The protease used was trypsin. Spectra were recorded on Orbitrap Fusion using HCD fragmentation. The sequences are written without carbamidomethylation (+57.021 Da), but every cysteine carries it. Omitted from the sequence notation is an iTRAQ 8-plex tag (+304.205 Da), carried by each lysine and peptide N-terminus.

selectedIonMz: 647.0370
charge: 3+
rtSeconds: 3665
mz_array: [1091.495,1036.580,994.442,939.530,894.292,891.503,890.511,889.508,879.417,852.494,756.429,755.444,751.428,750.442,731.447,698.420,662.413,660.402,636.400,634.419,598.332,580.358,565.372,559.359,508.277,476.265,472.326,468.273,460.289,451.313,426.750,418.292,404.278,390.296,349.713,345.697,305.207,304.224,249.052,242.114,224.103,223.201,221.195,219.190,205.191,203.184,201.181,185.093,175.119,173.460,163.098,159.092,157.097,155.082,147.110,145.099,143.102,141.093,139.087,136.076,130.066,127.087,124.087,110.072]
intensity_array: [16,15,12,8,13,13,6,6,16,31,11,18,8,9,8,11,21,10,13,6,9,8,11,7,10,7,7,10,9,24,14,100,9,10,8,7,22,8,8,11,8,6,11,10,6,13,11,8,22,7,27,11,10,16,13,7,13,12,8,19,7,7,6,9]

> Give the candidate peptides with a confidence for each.
1) LPFPGSPSPGPELALR (confidence 99%)

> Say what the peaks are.
ion	m/z
y1	175.119
int PGS-H2O	224.103
int PGS	242.114
y6^2	349.713
b1	418.292
y8^2	426.750
y4	472.326
a3	634.419
b3	662.413
y6	698.420
y7	755.444
y8	852.494
y9	939.530
y10	1036.580
Likely co-fragmented peptide: IFANTPDSGCVLGMR, 3+, precursor 648.00. Ions: y4 476.265, b3 636.400, b4 750.442, y8 879.417, y9 994.442, y10 1091.495